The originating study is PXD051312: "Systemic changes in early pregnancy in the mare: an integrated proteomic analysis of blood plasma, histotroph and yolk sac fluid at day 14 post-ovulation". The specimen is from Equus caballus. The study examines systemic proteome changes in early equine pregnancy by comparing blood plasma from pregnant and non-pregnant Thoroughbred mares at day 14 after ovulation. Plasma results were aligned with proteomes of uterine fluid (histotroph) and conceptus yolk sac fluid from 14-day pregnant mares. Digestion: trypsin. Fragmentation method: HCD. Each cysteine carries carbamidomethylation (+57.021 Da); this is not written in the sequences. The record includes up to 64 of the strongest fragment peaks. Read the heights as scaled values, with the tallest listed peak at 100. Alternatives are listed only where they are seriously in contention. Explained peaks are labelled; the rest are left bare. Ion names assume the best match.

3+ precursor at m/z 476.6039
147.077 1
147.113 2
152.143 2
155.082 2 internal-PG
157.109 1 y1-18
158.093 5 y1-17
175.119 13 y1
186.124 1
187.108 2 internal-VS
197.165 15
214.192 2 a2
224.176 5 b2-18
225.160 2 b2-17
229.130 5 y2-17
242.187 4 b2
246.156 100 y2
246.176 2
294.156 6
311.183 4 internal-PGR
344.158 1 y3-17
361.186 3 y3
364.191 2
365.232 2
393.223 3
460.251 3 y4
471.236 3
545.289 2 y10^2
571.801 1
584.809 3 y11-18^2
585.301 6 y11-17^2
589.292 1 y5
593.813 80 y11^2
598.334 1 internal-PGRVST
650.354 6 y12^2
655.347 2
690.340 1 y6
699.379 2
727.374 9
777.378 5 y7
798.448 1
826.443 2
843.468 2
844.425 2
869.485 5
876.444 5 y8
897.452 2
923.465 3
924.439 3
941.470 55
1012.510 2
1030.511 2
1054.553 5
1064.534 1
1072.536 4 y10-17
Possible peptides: {"KIPGRVSTEVDAR": "99%"}
PTMs: none; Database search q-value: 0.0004; Protein match: Transaldolase (TALDO1, A0A5F5PF23); Location: 98-110; Measured neutral mass: 1426.790 Da; Residues the ladder does not order: G4-R5